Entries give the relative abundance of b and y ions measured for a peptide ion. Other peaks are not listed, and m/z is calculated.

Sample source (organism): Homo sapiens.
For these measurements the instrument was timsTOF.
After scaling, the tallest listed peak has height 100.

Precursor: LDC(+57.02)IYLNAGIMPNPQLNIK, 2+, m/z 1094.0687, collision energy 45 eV
260.197 [21%] y2
374.240 [64%] y3
389.149 [58%] b3
487.324 [25%] y4
502.233 [73%] b4
615.382 [31%] y5
665.296 [33%] b5
712.435 [48%] y6
778.380 [17%] b6
826.478 [29%] y7
892.423 [20%] b7
923.531 [100%] y8
963.460 [42%] b8
1020.482 [34%] b9
1054.571 [14%] y9
1133.566 [30%] b10
1167.655 [16%] y10
1224.677 [28%] y11
1264.606 [15%] b11
1295.714 [25%] y12
1361.659 [21%] b12
1409.757 [29%] y13
1475.702 [20%] b13
1522.841 [23%] y14
1685.904 [28%] y15

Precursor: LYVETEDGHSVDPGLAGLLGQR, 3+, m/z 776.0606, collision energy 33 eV
277.155 [29%] b2
303.178 [28%] y2
360.199 [38%] y3
376.223 [26%] b3
473.283 [42%] y4
491.296 [100%] y10++
505.266 [28%] b4
548.809 [44%] y11++
586.367 [19%] y5
643.389 [36%] y6
673.299 [26%] b12++
714.426 [34%] y7
735.356 [25%] b6
738.900 [44%] y15++
750.336 [21%] b14++
796.413 [48%] y16++
806.878 [31%] b15++
842.397 [40%] b16++
860.934 [9%] y17++
870.907 [16%] b17++
884.531 [13%] y9
911.458 [22%] y18++
927.449 [37%] b18++
975.979 [68%] y19++
981.584 [16%] y10
1012.502 [31%] b20++
1025.514 [38%] y20++
1044.463 [10%] b9
1096.611 [30%] y11
1107.045 [25%] y21++
1345.591 [24%] b12

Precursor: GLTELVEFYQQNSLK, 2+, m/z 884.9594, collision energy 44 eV
260.197 [25%] y2
272.160 [41%] b3
347.229 [18%] y3
401.203 [42%] b4
461.272 [36%] y4
514.287 [18%] b5
589.330 [56%] y5
613.356 [36%] b6
717.389 [100%] y6
742.398 [21%] b7
880.452 [90%] y7
889.467 [16%] b8
1027.521 [91%] y8
1052.530 [22%] b9
1156.563 [78%] y9
1180.589 [8%] b10
1255.632 [73%] y10
1308.647 [17%] b11
1368.716 [15%] y11
1497.758 [17%] y12
1509.722 [6%] b13

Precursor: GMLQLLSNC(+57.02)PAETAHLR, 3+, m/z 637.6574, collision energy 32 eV
288.203 [24%] y2
302.153 [37%] b3
425.262 [25%] y3
430.212 [28%] b4
447.743 [43%] y8++
527.759 [15%] y9++
543.296 [17%] b5
584.780 [32%] y10++
597.347 [33%] y5
628.296 [18%] y11++
684.838 [69%] y12++
726.389 [21%] y6
741.380 [20%] y13++
797.426 [41%] y7
805.409 [13%] y14++
857.455 [35%] b8
861.951 [24%] y15++
894.479 [100%] y8
1368.669 [22%] y12

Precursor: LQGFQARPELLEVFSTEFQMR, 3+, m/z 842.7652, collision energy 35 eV
242.150 [72%] b2
434.218 [28%] y3
446.240 [56%] b4
514.270 [90%] b9++
572.776 [71%] y9++
574.298 [100%] b5
581.286 [49%] y4
627.354 [51%] b11++
691.875 [73%] b12++
710.329 [63%] y5
741.409 [56%] b13++
814.943 [74%] b14++
898.409 [69%] y7
973.505 [42%] b17++
1027.532 [42%] b9
1041.028 [50%] y17++
1045.477 [67%] y8
1047.039 [45%] b18++
1143.073 [73%] y19++
1144.546 [27%] y9
1273.588 [48%] y10

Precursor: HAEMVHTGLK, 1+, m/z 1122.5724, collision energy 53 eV
209.103 [100%] b2
317.218 [54%] y3
469.186 [36%] b4
555.325 [29%] y5
568.255 [43%] b5
654.393 [38%] y6
705.314 [37%] b6
785.434 [28%] y7
806.361 [38%] b7
863.383 [48%] b8
914.476 [29%] y8
976.467 [32%] b9
985.514 [28%] y9

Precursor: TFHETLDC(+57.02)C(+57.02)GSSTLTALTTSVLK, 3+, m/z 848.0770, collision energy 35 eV
260.197 [62%] y2
359.265 [16%] y3
386.182 [29%] b3
446.297 [54%] y4
515.225 [20%] b4
523.826 [45%] y10++
547.345 [48%] y5
574.350 [32%] y11++
582.726 [49%] b9++
611.237 [49%] b10++
616.273 [31%] b5
617.866 [44%] y12++
648.393 [100%] y6
654.753 [70%] b11++
698.269 [44%] b12++
729.357 [54%] b6
748.793 [15%] b13++
761.477 [44%] y7
769.908 [12%] y15++
805.335 [18%] b14++
832.514 [90%] y8
844.384 [14%] b7
855.859 [30%] b15++
891.377 [32%] b16++
907.437 [23%] y17++
933.562 [79%] y9
947.919 [28%] b17++
998.443 [24%] b18++
1004.414 [32%] b8
1014.503 [55%] y19++
1046.646 [55%] y10
1147.693 [26%] y11
1164.445 [18%] b9
1198.559 [11%] b22++
1221.466 [41%] b10
1234.725 [20%] y12
1308.498 [11%] b11
1321.757 [14%] y13
1378.779 [20%] y14
1395.530 [19%] b12
1496.578 [16%] b13